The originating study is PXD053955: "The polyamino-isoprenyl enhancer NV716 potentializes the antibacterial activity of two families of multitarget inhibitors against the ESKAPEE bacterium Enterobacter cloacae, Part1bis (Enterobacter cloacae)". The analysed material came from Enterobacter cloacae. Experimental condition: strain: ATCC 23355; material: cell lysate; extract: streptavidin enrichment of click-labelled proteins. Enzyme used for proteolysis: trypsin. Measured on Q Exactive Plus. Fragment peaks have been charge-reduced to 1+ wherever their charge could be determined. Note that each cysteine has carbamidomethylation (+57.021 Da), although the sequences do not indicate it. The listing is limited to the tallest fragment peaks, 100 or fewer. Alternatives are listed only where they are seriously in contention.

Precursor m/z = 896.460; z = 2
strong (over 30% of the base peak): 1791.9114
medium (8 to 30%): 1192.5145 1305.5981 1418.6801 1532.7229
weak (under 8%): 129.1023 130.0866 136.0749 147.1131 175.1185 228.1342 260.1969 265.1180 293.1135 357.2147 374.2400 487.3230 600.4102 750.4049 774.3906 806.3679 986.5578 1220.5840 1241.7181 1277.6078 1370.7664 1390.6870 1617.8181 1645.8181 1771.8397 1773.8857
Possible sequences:
1. YEEEVRPSSDIINIK	very strong
Modifications: none
Formula: C78H126N20O28
Share of listed intensity explained: 96%
Taxon: Enterobacter cloacae
Residues whose order the peaks leave open: Y1-E2, V5-R6, P7-D10
Peak labels:
- 147.1131: y1
- 260.1969: y2
- 374.2400: y3
- 487.3230: y4
- 600.4102: y5
- 986.5578: y9
- 1241.7181: y11
- 1370.7664: y12
- 750.4049: y13++
- 293.1135: b2
- 806.3679: b6
- 1192.5145: b10
- 1305.5981: b11
- 1418.6801: b12
- 1532.7229: b13
- 1645.8181: b14
- 129.1023: y1-H2O
- 130.0866: y1-NH3
- 357.2147: y3-NH3
- 265.1180: a2
- 1277.6078: a11
- 1390.6870: a12
- 1617.8181: a14
- 1791.9114: prec
- 228.1342: int(IN)
- 136.0749: imm(Y)